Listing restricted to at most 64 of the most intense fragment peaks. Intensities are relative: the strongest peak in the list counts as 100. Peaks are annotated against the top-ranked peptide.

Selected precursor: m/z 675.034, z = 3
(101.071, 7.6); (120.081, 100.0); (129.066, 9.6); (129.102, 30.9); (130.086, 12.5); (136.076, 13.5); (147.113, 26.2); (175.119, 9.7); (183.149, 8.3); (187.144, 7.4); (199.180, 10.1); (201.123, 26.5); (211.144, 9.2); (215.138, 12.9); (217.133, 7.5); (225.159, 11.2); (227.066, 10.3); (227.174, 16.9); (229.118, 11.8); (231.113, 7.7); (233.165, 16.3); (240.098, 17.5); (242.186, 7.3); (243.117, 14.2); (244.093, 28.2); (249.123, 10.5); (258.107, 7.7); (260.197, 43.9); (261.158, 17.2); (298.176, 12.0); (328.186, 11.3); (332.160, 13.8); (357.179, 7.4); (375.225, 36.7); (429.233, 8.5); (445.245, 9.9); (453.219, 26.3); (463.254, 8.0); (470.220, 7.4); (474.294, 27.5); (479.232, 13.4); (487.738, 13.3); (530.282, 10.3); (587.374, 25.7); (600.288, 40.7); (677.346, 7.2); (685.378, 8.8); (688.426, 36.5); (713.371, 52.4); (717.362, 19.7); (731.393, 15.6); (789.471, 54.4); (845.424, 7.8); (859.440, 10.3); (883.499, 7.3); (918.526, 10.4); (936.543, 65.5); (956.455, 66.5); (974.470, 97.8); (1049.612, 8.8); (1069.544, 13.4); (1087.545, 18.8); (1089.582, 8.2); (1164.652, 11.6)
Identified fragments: {"F immonium": 120.081, "b8+": 974.470, "b8-H2O+": 956.455, "y8+": 936.543, "y7+": 789.471, "b6-H2O+": 713.371, "y2+": 260.197, "b5-H2O+": 600.288, "y3+": 375.225, "y6+": 688.426, "y1-H2O+": 129.102, "internal-QD": 244.093, "y4+": 474.294, "internal-DI-CO": 201.123, "b4-H2O+": 453.219, "y1+": 147.113, "y5+": 587.374, "b9+": 1087.545, "b2-H2O+": 240.098, "internal-FL": 261.158, "internal-FL-CO": 233.165, "b6+": 731.393, "b8-NH3++": 479.232, "b9-H2O+": 1069.544, "b8++": 487.738, "internal-TL": 215.138, "y1-NH3+": 130.086, "internal-DI": 229.118, "y10+": 1164.652, "internal-LVD": 328.186, "internal-FT": 249.123, "y8-H2O+": 918.526, "b7+": 859.440, "y9+": 1049.612, "internal-TLVD": 429.233, "internal-IFTT": 463.254, "b2+": 258.107, "internal-FT-H2O": 231.113, "Q immonium": 101.071, "internal-LQD": 357.179, "internal-TL-CO": 187.144, "y2-H2O+": 242.186, "y15++": 883.499}
Sequence: EQGRFLQDIFTTLVDLK (99%)
Modifications: none; Elemental formula: C92H147N23O28; Share of listed intensity explained: 83%; Residues whose order the peaks leave open: E1-Q2, G3-L6

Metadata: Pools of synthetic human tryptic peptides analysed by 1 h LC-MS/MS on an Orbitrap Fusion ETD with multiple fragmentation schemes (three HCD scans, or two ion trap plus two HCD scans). Experimental condition: run type: standard. Fragmentation technique: HCD. Source: synthetic peptides.